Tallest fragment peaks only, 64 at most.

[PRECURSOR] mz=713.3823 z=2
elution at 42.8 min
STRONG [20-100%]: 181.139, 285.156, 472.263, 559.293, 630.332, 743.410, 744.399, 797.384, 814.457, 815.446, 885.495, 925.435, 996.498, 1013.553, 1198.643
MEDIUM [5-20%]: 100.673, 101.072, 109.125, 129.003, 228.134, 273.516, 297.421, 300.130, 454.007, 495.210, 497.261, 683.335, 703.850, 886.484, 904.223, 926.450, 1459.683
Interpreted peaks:
ion	m/z
y1	181.14
y3	472.26
y4	559.29
y5	630.33
y6	743.41
y7	814.46
y8	885.50
y9	1013.55
y11	1198.64
b2	228.13
b3	285.16
b7	683.34
internal-NGQ	300.13
imm(Q)	101.07
Putative peptide: LNGQQAALASQYR(+6.02)
Est. probability: 0.99
Molecular formula: C54[13C]6H98N20O20
Protein match: Protein PRRC2C (PRRC2C, Q9Y520)
Position in protein: 230-242
Order not shown by the fragments: L1-N2, Q11-Y12

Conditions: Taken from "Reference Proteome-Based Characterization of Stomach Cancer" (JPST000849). The sample under study is from Homo sapiens. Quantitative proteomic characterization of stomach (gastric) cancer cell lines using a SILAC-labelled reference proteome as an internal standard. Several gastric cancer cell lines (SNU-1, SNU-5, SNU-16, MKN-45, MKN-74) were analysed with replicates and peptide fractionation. Experimental condition: strain: MKN-74; material: cells; health: stomach cancer; fraction: fraction 7. The peptides result from digestion with trypsin. Recorded with HCD fragmentation (instrument: Q Exactive).